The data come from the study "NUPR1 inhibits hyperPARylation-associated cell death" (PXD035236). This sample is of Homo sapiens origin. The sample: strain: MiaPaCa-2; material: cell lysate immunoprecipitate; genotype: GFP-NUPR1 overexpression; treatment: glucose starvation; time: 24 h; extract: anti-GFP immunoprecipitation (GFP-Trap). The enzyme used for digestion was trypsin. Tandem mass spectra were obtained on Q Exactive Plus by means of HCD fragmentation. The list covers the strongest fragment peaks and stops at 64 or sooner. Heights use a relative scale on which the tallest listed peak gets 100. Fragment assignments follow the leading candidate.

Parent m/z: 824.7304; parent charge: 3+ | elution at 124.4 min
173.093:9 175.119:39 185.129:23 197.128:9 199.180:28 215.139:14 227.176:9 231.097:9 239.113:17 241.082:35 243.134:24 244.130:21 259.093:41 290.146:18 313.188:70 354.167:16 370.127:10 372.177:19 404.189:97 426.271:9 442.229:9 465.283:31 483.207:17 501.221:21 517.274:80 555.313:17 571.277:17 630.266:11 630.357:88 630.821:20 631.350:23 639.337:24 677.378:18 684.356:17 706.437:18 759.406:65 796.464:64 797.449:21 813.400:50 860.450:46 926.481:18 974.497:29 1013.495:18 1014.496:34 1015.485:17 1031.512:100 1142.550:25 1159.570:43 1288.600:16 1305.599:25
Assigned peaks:
  175.119 y1 +R
  290.146 y2 +D
  404.189 y3 +N
  517.274 y4 +I
  630.357 y5 +L
  759.406 y6 +E
  860.450 y7 +T
  974.497 y8 +N
  1031.512 y9 +G
  1159.570 y10 +Q
  185.129 b2 +IA
  313.188 b3 +Q
  426.271 b4 +L
  555.313 b5 +E
  684.356 b6 +E
  813.400 b7 +E
  926.481 b8 +L
  1013.495 y9-H2O
  1142.550 y10-NH3
  199.180 LI-CO internal
  215.139 LE-CO internal
  227.176 LI internal
  231.097 TE internal
  241.082 EE-H2O internal
  243.134 LE internal
  259.093 EE internal
  354.167 LEE-H2O internal
  372.177 LEE internal
  442.229 AQLE internal
  501.221 LEEE internal
Suggested sequence: IAQLEEELEEEQGNTELINDR
Reliability: 0.99
Chemical formula: C102H166N28O43; Backbone bonds with an ion: 17 of 20; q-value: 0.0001; Protein: Myosin-9 (MYH9, P35579); Protein positions: 1731-1751; Precursor neutral mass: 2471.169 Da; Order not fixed by the main ion series: I1-A2